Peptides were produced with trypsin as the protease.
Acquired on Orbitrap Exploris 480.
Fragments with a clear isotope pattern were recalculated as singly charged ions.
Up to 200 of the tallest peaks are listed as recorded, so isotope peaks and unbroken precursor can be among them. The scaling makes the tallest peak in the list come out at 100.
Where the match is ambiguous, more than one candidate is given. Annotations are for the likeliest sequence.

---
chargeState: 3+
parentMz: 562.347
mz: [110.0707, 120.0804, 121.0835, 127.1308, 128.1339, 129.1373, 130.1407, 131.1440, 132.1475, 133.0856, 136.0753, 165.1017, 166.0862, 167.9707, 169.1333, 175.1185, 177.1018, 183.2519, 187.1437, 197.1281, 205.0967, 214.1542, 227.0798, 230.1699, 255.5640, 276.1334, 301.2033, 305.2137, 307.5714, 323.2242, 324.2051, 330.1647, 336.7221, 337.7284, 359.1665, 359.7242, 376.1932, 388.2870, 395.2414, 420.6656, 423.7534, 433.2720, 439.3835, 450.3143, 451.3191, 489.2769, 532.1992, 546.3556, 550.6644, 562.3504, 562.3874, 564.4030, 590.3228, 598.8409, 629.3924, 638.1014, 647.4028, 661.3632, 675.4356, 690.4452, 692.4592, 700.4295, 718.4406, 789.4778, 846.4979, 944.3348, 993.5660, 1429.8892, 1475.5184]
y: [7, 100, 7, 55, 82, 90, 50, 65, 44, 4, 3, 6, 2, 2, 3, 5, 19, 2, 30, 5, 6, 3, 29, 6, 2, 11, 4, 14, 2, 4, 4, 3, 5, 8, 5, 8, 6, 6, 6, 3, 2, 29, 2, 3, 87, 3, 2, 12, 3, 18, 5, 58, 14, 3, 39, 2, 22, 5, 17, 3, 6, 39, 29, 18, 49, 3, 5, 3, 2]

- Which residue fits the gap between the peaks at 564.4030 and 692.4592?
  The gap is 128.0562, which matches glutamine (Q), residue mass 128.0586.

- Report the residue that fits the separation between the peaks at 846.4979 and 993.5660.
  Here the gap is 147.0681, a match for phenylalanine (F) with its residue mass of 147.0684.

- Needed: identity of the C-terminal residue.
  K, lysine.

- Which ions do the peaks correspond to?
  imm F = 120.0804, imm F M+1 = 121.0835, tag reporter = 127.1308, tag reporter = 128.1339, tag reporter = 129.1373, tag reporter = 130.1407, tag reporter = 131.1440, tag reporter = 132.1475, internal GF-CO = 177.1018, internal GF = 205.0967, internal FQ = 276.1334, cleaved tag = 305.2137, b1 = 433.2720, y1 = 451.3191, b2 = 546.3556, y2 = 564.4030, b3-H2O = 629.3924, b3 = 647.4028, y3-NH3 = 675.4356, a4 = 690.4452, y3 = 692.4592, b4-H2O = 700.4295, b4 = 718.4406, b5 = 789.4778, b6 = 846.4979, b7 = 993.5660

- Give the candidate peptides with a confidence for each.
  1. [+304.2071]-QLTAAGFQLK[+304.2071] 99%

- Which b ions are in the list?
  b1, b2, b3, b4, b5, b6 and b7.